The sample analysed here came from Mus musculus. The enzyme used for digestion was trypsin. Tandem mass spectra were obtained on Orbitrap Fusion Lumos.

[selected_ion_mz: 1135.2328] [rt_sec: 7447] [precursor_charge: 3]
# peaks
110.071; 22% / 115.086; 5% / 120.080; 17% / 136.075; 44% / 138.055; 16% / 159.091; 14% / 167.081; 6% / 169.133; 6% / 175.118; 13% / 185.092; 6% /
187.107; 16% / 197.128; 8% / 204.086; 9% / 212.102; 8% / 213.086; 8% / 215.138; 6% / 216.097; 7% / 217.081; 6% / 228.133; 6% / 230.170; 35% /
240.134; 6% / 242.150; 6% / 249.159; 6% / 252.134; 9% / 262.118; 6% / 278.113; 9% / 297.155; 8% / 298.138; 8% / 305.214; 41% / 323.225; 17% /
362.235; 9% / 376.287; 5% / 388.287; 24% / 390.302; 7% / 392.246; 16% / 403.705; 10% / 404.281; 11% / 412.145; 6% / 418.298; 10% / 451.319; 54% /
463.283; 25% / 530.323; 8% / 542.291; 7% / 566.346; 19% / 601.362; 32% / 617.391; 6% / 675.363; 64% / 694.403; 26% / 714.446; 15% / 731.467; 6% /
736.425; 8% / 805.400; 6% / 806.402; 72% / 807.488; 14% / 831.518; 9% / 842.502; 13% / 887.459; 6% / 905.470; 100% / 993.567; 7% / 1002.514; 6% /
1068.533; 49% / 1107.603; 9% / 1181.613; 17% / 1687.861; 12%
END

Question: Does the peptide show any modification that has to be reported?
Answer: Yes, report a TMTpro tag on the N-terminus and a TMTpro tag on K24.

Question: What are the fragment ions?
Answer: 451.319 (y1 +K[+304.2071]), 566.346 (y2 +D), 694.403 (y3 +Q), 807.488 (y4 +I), 993.567 (y5 +W), 1107.603 (y6 +N), 392.246 (b1 +[+304.2071]-S), 463.283 (b2 +A), 675.363 (b4 +PD), 806.402 (b5 +M), 905.470 (b6 +V), 1068.533 (b7 +Y), 1181.613 (b8 +L), 887.459 (b6-H2O), 185.092 (int PD-CO), 213.086 (int PD), 216.097 (int TN), 242.150 (int IQ), 262.118 (int NF), 278.113 (int YN), 120.080 (imm(F)), 136.075 (imm(Y)), 159.091 (imm(W)), 305.214 (whole tag)

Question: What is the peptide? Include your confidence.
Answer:
1. [+304.2071]-SAPDMVYLGSMTNFDVTYNWIQDK[+304.2071] (confidence 0.99)

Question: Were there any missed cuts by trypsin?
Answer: No missed cleavages.

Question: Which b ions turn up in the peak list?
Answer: b1, b2, b4, b5, b6, b7 and b8.

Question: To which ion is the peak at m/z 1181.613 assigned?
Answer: m/z: 1181.613 | Ion: b8 | Description: the first 8 residues (SAPDMVYL), charge 1+